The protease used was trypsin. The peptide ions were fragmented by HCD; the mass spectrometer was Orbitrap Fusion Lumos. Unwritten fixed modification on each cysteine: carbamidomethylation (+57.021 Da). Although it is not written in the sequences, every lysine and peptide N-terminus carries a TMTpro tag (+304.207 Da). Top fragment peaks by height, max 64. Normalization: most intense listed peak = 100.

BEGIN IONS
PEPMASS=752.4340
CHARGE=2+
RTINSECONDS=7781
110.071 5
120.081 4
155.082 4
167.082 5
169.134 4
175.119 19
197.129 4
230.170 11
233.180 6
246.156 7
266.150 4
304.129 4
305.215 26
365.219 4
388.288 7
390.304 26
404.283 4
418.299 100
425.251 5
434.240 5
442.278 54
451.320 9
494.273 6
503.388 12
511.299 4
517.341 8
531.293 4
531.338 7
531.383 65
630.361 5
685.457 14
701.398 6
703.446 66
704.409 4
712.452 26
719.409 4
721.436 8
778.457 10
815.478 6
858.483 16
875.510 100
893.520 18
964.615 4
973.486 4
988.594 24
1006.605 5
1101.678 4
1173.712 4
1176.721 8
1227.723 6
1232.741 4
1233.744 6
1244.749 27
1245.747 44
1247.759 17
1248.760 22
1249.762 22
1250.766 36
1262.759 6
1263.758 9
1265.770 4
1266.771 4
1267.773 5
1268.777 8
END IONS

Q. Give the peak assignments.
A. {"175.12": "y1 +R", "246.16": "y2 +A", "442.28": "y4 +PV", "973.49": "y9", "418.30": "b1 +L", "531.38": "b2 +I", "685.46": "b4 +PG", "425.25": "y4-NH3", "511.30": "y5-H3PO4", "721.44": "y7-H3PO4", "778.46": "y8-H3PO4", "875.51": "y9-H3PO4", "988.59": "y10-H3PO4", "964.62": "b7-H3PO4", "390.30": "a1", "503.39": "a2", "703.45": "p-H3PO4^2", "155.08": "int PG", "169.13": "int PV-CO", "197.13": "int PV", "365.22": "int IPGP", "305.22": "cleaved tag"}

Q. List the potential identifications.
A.
#1 LIPGPLS(ph)PVAR | 99%

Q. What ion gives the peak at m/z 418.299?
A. m/z 418.299 is identified as b1, representing the first residue (L), charge 1+.

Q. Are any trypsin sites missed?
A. Missed sites: 0.